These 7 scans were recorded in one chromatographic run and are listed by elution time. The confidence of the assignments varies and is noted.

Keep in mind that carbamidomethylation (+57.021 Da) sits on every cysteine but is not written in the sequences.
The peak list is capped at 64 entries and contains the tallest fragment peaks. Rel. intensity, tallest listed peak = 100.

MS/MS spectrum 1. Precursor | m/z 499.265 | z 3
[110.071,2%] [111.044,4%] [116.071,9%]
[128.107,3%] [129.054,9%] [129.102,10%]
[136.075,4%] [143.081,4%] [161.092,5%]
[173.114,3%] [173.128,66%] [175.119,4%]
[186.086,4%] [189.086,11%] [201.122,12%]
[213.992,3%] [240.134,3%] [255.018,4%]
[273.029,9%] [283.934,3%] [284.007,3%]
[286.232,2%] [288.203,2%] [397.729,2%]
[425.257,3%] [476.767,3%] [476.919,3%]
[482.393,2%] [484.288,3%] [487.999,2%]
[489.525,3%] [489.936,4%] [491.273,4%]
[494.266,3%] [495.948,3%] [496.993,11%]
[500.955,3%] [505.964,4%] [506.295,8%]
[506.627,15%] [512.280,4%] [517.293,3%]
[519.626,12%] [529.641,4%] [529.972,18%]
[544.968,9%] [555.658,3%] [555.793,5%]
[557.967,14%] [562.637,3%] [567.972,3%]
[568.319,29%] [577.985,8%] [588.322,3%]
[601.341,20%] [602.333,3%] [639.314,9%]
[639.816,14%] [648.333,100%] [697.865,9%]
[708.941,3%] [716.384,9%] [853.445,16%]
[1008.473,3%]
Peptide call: EATDLLHDALQ[Deamidated]IR
Conf.: tentative
Alternative assignments: none
Precursor neutral mass: 1494.773 Da
Labelled peaks:
[110.071,2%] [Imm-H] [111.044,4%] [unknown] [116.071,9%] [unknown]
[128.107,3%] [unknown] [129.054,9%] [unknown] [129.102,10%] [unknown]
[136.075,4%] [unknown] [143.081,4%] [unknown] [161.092,5%] [unknown]
[173.114,3%] [unknown] [173.128,66%] [unknown] [175.119,4%] [y1]
[186.086,4%] [unknown] [189.086,11%] [unknown] [201.122,12%] [unknown]
[213.992,3%] [unknown] [240.134,3%] [unknown] [255.018,4%] [unknown]
[273.029,9%] [unknown] [283.934,3%] [unknown] [284.007,3%] [unknown]
[286.232,2%] [unknown] [288.203,2%] [y2] [397.729,2%] [unknown]
[425.257,3%] [unknown] [476.767,3%] [unknown] [476.919,3%] [unknown]
[482.393,2%] [unknown] [484.288,3%] [unknown] [487.999,2%] [unknown]
[489.525,3%] [unknown] [489.936,4%] [unknown] [491.273,4%] [unknown]
[494.266,3%] [unknown] [495.948,3%] [unknown] [496.993,11%] [unknown]
[500.955,3%] [unknown] [505.964,4%] [unknown] [506.295,8%] [unknown]
[506.627,15%] [unknown] [512.280,4%] [unknown] [517.293,3%] [unknown]
[519.626,12%] [unknown] [529.641,4%] [unknown] [529.972,18%] [unknown]
[544.968,9%] [unknown] [555.658,3%] [unknown] [555.793,5%] [unknown]
[557.967,14%] [unknown] [562.637,3%] [unknown] [567.972,3%] [unknown]
[568.319,29%] [unknown] [577.985,8%] [unknown] [588.322,3%] [unknown]
[601.341,20%] [unknown] [602.333,3%] [unknown] [639.314,9%] [unknown]
[639.816,14%] [unknown] [648.333,100%] [unknown] [697.865,9%] [unknown]
[708.941,3%] [unknown] [716.384,9%] [y6] [853.445,16%] [y7]
[1008.473,3%] [unknown]

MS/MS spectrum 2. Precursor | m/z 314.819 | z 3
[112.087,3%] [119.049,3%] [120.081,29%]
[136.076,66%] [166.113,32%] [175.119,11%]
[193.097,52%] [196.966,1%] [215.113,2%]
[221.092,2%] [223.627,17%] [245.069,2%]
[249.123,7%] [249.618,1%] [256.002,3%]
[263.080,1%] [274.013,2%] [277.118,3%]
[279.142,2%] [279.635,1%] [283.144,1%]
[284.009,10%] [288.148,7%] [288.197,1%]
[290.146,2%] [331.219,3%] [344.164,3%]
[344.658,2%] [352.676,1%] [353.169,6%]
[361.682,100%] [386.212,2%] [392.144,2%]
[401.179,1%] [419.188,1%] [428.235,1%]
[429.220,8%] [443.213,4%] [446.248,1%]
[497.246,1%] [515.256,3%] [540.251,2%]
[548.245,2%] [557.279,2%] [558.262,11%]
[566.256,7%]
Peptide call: GYFEDRR
Conf.: firm
Alternative assignments: none
Protein match: Glutamine synthetase (GLUL, P15104)
Precursor neutral mass: 941.435 Da
Labelled peaks:
[112.087,3%] [Imm-R-17] [119.049,3%] [unknown] [120.081,29%] [Imm-F]
[136.076,66%] [Imm-Y] [166.113,32%] [y2(2+)] [175.119,11%] [y1]
[193.097,52%] [a2] [196.966,1%] [unknown] [215.113,2%] [y3-17(2+)]
[221.092,2%] [b2] [223.627,17%] [y3(2+)] [245.069,2%] [unknown]
[249.123,7%] [int. FE-28] [249.618,1%] [unknown] [256.002,3%] [unknown]
[263.080,1%] [unknown] [274.013,2%] [unknown] [277.118,3%] [int. FE]
[279.142,2%] [y4-18(2+)] [279.635,1%] [y4-17(2+)] [283.144,1%] [unknown]
[284.009,10%] [unknown] [288.148,7%] [y4(2+)] [288.197,1%] [unknown]
[290.146,2%] [unknown] [331.219,3%] [y2] [344.164,3%] [unknown]
[344.658,2%] [unknown] [352.676,1%] [y5-18(2+)] [353.169,6%] [y5-17(2+)]
[361.682,100%] [y5(2+)] [386.212,2%] [unknown] [392.144,2%] [int. FED]
[401.179,1%] [int. EDR] [419.188,1%] [unknown] [428.235,1%] [y3-18]
[429.220,8%] [y3-17] [443.213,4%] [y6(2+)] [446.248,1%] [y3]
[497.246,1%] [unknown] [515.256,3%] [unknown] [540.251,2%] [unknown]
[548.245,2%] [int. FEDR] [557.279,2%] [y4-18] [558.262,11%] [y4-17]
[566.256,7%] [unknown]

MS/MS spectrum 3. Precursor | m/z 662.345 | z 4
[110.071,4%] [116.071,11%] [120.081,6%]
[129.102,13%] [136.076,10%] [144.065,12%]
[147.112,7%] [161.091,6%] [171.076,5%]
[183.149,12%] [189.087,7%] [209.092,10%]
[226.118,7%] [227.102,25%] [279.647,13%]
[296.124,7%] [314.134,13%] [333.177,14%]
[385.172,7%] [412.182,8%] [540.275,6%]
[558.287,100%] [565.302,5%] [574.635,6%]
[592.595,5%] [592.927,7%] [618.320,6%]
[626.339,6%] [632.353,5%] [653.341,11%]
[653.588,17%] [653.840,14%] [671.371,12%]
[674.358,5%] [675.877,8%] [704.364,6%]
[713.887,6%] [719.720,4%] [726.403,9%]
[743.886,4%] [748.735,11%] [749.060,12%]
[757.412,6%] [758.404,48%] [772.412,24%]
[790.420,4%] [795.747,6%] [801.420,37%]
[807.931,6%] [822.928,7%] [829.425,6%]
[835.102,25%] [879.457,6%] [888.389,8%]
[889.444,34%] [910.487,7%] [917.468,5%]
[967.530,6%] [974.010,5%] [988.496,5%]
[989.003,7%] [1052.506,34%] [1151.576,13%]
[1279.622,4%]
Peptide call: [Acetyl]-TTSASSHLNKGIKQVYMSLPQGEK
Conf.: firm
Alternative assignments: none
Protein match: Glutamine synthetase (GLUL, P15104)
Precursor neutral mass: 2645.351 Da
Labelled peaks:
[110.071,4%] [Imm-H] [116.071,11%] [a1] [120.081,6%] [unknown]
[129.102,13%] [y1-18] [136.076,10%] [Imm-Y] [144.065,12%] [b1]
[147.112,7%] [y1] [161.091,6%] [int. TS-28] [171.076,5%] [int. TS-18]
[183.149,12%] [unknown] [189.087,7%] [int. TS] [209.092,10%] [unknown]
[226.118,7%] [int. PQ] [227.102,25%] [b2-18] [279.647,13%] [y5(2+)]
[296.124,7%] [unknown] [314.134,13%] [b3-18] [333.177,14%] [y3]
[385.172,7%] [b4-18] [412.182,8%] [int. PQGE] [540.275,6%] [y5-18]
[558.287,100%] [y5] [565.302,5%] [unknown] [574.635,6%] [unknown]
[592.595,5%] [unknown] [592.927,7%] [unknown] [618.320,6%] [unknown]
[626.339,6%] [unknown] [632.353,5%] [unknown] [653.341,11%] [unknown]
[653.588,17%] [unknown] [653.840,14%] [unknown] [671.371,12%] [y6]
[674.358,5%] [unknown] [675.877,8%] [unknown] [704.364,6%] [y12(2+)]
[713.887,6%] [unknown] [719.720,4%] [y19(3+)] [726.403,9%] [unknown]
[743.886,4%] [unknown] [748.735,11%] [y20(3+)] [749.060,12%] [unknown]
[757.412,6%] [unknown] [758.404,48%] [y7] [772.412,24%] [y21(3+)]
[790.420,4%] [unknown] [795.747,6%] [unknown] [801.420,37%] [y22(3+)]
[807.931,6%] [unknown] [822.928,7%] [unknown] [829.425,6%] [unknown]
[835.102,25%] [y23(3+)] [879.457,6%] [b16(2+)] [888.389,8%] [unknown]
[889.444,34%] [y8] [910.487,7%] [y16(2+)] [917.468,5%] [unknown]
[967.530,6%] [unknown] [974.010,5%] [unknown] [988.496,5%] [b18(2+)]
[989.003,7%] [b18(2+) iso1] [1052.506,34%] [y9] [1151.576,13%] [y10]
[1279.622,4%] [y11]

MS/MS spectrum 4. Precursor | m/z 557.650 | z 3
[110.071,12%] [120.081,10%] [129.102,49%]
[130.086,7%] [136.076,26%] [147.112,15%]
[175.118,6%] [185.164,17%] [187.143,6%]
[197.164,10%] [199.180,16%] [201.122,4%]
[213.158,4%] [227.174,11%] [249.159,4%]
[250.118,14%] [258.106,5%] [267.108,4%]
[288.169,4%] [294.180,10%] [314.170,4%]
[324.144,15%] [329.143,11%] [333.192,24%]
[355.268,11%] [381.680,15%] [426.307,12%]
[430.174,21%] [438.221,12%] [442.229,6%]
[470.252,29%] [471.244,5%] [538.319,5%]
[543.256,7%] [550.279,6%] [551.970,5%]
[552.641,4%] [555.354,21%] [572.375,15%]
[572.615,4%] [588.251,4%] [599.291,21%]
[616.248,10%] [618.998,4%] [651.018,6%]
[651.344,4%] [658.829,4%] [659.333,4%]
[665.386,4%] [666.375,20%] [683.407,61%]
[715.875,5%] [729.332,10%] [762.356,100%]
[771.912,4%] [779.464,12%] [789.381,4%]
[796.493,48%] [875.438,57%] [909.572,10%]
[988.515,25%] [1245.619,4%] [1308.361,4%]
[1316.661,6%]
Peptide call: KLIAEQLLYEHWK
Conf.: good
Alternative assignments: none
Protein match: Trichoplein keratin filament-binding protein (TCHP, Q9BT92)
Precursor neutral mass: 1669.928 Da
Labelled peaks:
[110.071,12%] [Imm-H] [120.081,10%] [unknown] [129.102,49%] [y1-18]
[130.086,7%] [y1-17] [136.076,26%] [Imm-Y] [147.112,15%] [y1]
[175.118,6%] [unknown] [185.164,17%] [unknown] [187.143,6%] [unknown]
[197.164,10%] [unknown] [199.180,16%] [int. LI-28] [201.122,4%] [unknown]
[213.158,4%] [unknown] [227.174,11%] [int. LI] [249.159,4%] [unknown]
[250.118,14%] [unknown] [258.106,5%] [int. EQ] [267.108,4%] [int. EH]
[288.169,4%] [unknown] [294.180,10%] [unknown] [314.170,4%] [int. IAE]
[324.144,15%] [int. HW] [329.143,11%] [int. AEQ] [333.192,24%] [y2]
[355.268,11%] [b3] [381.680,15%] [y5(2+)] [426.307,12%] [b4]
[430.174,21%] [int. YEH] [438.221,12%] [y6(2+)] [442.229,6%] [int. IAEQ]
[470.252,29%] [y3] [471.244,5%] [unknown] [538.319,5%] [b5-17]
[543.256,7%] [int. LYEH] [550.279,6%] [y8-17(2+)] [551.970,5%] [p-17(3+)]
[552.641,4%] [unknown] [555.354,21%] [b5] [572.375,15%] [unknown]
[572.615,4%] [unknown] [588.251,4%] [unknown] [599.291,21%] [y4]
[616.248,10%] [int. YEHW] [618.998,4%] [unknown] [651.018,6%] [unknown]
[651.344,4%] [unknown] [658.829,4%] [y10(2+)] [659.333,4%] [y10(2+) iso1]
[665.386,4%] [b6-18] [666.375,20%] [b6-17] [683.407,61%] [b6]
[715.875,5%] [unknown] [729.332,10%] [unknown] [762.356,100%] [y5]
[771.912,4%] [y12(2+)] [779.464,12%] [b7-17] [789.381,4%] [unknown]
[796.493,48%] [b7] [875.438,57%] [y6] [909.572,10%] [b8]
[988.515,25%] [y7] [1245.619,4%] [y9] [1308.361,4%] [unknown]
[1316.661,6%] [y10]

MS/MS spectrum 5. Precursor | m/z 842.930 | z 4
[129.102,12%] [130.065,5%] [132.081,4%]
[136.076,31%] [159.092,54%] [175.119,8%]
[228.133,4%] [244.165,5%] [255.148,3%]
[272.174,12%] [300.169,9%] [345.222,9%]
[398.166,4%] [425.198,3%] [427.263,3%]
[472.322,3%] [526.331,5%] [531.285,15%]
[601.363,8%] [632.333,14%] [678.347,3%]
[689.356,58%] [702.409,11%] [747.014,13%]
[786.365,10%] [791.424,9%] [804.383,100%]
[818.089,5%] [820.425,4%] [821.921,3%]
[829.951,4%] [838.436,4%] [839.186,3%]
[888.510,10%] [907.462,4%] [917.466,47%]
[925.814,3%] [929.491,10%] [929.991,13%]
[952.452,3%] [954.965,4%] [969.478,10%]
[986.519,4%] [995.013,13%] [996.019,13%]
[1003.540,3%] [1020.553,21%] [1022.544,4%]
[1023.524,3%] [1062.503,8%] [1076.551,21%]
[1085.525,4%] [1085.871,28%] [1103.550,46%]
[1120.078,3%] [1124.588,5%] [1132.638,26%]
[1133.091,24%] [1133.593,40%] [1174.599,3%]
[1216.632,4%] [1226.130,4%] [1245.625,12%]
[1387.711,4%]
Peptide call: GIKQVYMSLPQGEKVQAMYIWIDGTGEGLR picked at isotope +1
Conf.: good
Alternative assignments: none
Protein match: Glutamine synthetase (GLUL, P15104)
Precursor neutral mass: 3367.691 Da (M+1 peak)
Labelled peaks:
[129.102,12%] [unknown] [130.065,5%] [unknown] [132.081,4%] [unknown]
[136.076,31%] [Imm-Y] [159.092,54%] [Imm-W] [175.119,8%] [y1]
[228.133,4%] [int. QV] [244.165,5%] [unknown] [255.148,3%] [unknown]
[272.174,12%] [int. IW-28] [300.169,9%] [int. IW] [345.222,9%] [y3]
[398.166,4%] [unknown] [425.198,3%] [unknown] [427.263,3%] [b4]
[472.322,3%] [unknown] [526.331,5%] [b5] [531.285,15%] [y5]
[601.363,8%] [unknown] [632.333,14%] [y6] [678.347,3%] [unknown]
[689.356,58%] [y7] [702.409,11%] [unknown] [747.014,13%] [unknown]
[786.365,10%] [y8-18] [791.424,9%] [unknown] [804.383,100%] [y8]
[818.089,5%] [unknown] [820.425,4%] [b7] [821.921,3%] [unknown]
[829.951,4%] [b15(2+)] [838.436,4%] [p-17(4+)] [839.186,3%] [unknown]
[888.510,10%] [unknown] [907.462,4%] [b8] [917.466,47%] [y9]
[925.814,3%] [unknown] [929.491,10%] [b17(2+)] [929.991,13%] [b17(2+) iso1]
[952.452,3%] [unknown] [954.965,4%] [unknown] [969.478,10%] [unknown]
[986.519,4%] [b18-17(2+)] [995.013,13%] [b18(2+)] [996.019,13%] [unknown]
[1003.540,3%] [b9-17] [1020.553,21%] [b9] [1022.544,4%] [unknown]
[1023.524,3%] [unknown] [1062.503,8%] [unknown] [1076.551,21%] [b19(2+)]
[1085.525,4%] [y10-18] [1085.871,28%] [unknown] [1103.550,46%] [y10]
[1120.078,3%] [unknown] [1124.588,5%] [b20-17(2+)] [1132.638,26%] [unknown]
[1133.091,24%] [b20(2+)] [1133.593,40%] [b20(2+) iso1] [1174.599,3%] [y21(2+)]
[1216.632,4%] [y11] [1226.130,4%] [b21(2+)] [1245.625,12%] [unknown]
[1387.711,4%] [unknown]

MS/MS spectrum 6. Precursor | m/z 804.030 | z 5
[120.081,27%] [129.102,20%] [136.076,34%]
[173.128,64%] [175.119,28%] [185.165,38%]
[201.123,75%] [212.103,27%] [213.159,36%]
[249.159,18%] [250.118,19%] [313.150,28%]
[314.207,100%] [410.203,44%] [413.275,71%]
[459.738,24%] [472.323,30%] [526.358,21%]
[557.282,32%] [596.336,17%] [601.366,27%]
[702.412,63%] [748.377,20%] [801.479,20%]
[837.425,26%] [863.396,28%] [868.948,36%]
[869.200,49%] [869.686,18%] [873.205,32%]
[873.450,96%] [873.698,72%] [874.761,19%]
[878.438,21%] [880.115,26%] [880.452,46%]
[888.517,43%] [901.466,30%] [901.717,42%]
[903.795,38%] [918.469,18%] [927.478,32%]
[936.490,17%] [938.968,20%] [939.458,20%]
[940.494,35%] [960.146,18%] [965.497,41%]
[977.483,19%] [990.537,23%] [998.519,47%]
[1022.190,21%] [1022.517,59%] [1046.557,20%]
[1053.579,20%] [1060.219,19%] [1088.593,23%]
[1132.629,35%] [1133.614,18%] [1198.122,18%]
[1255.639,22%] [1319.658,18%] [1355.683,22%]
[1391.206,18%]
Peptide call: SLLVIPNTLAVNAAQ[Deamidated]DSTDLVAKLRAFHNEAQVNPER
Conf.: tentative
Alternative assignments: SLLVIPN[Deamidated]TLAVNAAQDSTDLVAKLRAFHNEAQVNPER [speculative]; SLLVIPNTLAVN[Deamidated]AAQDSTDLVAKLRAFHNEAQVNPER [speculative]
Localization is not certain.
Protein match: T-complex protein 1 subunit alpha (TCP1, P17987)
Precursor neutral mass: 4015.114 Da
Labelled peaks for the leading candidate:
[120.081,27%] [Imm-F] [129.102,20%] [unknown] [136.076,34%] [unknown]
[173.128,64%] [a2] [175.119,28%] [y1] [185.165,38%] [unknown]
[201.123,75%] [b2] [212.103,27%] [unknown] [213.159,36%] [unknown]
[249.159,18%] [unknown] [250.118,19%] [unknown] [313.150,28%] [int. PNT]
[314.207,100%] [b3] [410.203,44%] [unknown] [413.275,71%] [b4]
[459.738,24%] [unknown] [472.323,30%] [unknown] [526.358,21%] [b5]
[557.282,32%] [unknown] [596.336,17%] [int. PNTLAV] [601.366,27%] [unknown]
[702.412,63%] [unknown] [748.377,20%] [unknown] [801.479,20%] [unknown]
[837.425,26%] [y22(3+)] [863.396,28%] [unknown] [868.948,36%] [unknown]
[869.200,49%] [unknown] [869.686,18%] [unknown] [873.205,32%] [unknown]
[873.450,96%] [unknown] [873.698,72%] [unknown] [874.761,19%] [unknown]
[878.438,21%] [unknown] [880.115,26%] [unknown] [880.452,46%] [y23(3+)]
[888.517,43%] [unknown] [901.466,30%] [unknown] [901.717,42%] [unknown]
[903.795,38%] [unknown] [918.469,18%] [unknown] [927.478,32%] [unknown]
[936.490,17%] [unknown] [938.968,20%] [unknown] [939.458,20%] [unknown]
[940.494,35%] [y16(2+)] [960.146,18%] [unknown] [965.497,41%] [unknown]
[977.483,19%] [unknown] [990.537,23%] [unknown] [998.519,47%] [unknown]
[1022.190,21%] [unknown] [1022.517,59%] [y28(3+)] [1046.557,20%] [y18(2+)]
[1053.579,20%] [unknown] [1060.219,19%] [y29(3+)] [1088.593,23%] [unknown]
[1132.629,35%] [unknown] [1133.614,18%] [unknown] [1198.122,18%] [y21(2+)]
[1255.639,22%] [y22(2+)] [1319.658,18%] [unknown] [1355.683,22%] [y24(2+)]
[1391.206,18%] [y25(2+)]

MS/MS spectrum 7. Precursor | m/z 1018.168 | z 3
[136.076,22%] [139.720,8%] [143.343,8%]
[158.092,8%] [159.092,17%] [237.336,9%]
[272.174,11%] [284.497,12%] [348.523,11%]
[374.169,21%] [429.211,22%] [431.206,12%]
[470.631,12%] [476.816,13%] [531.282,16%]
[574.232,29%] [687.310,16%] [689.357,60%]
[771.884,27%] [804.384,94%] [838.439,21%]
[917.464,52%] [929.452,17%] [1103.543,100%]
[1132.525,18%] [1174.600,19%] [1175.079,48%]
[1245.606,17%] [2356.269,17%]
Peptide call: [Gln->pyro-Glu]-QVYMSLPQGEKVQAMYIWIDGTGEGLR
Conf.: good
Alternative assignments: none
Protein match: Glutamine synthetase (GLUL, P15104)
Precursor neutral mass: 3051.482 Da
Labelled peaks:
[136.076,22%] [Imm-Y] [139.720,8%] [unknown] [143.343,8%] [unknown]
[158.092,8%] [y1-17] [159.092,17%] [Imm-W] [237.336,9%] [unknown]
[272.174,11%] [unknown] [284.497,12%] [unknown] [348.523,11%] [unknown]
[374.169,21%] [b3] [429.211,22%] [unknown] [431.206,12%] [unknown]
[470.631,12%] [unknown] [476.816,13%] [unknown] [531.282,16%] [y5]
[574.232,29%] [b5-18] [687.310,16%] [b6-18] [689.357,60%] [y7]
[771.884,27%] [b14(2+)] [804.384,94%] [y8] [838.439,21%] [unknown]
[917.464,52%] [y9] [929.452,17%] [unknown] [1103.543,100%] [y10]
[1132.525,18%] [unknown] [1174.600,19%] [y21(2+)] [1175.079,48%] [unknown]
[1245.606,17%] [unknown] [2356.269,17%] [unknown]

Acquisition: Species of origin: Homo sapiens. The protease used was trypsin. Fragmentation technique: HCD.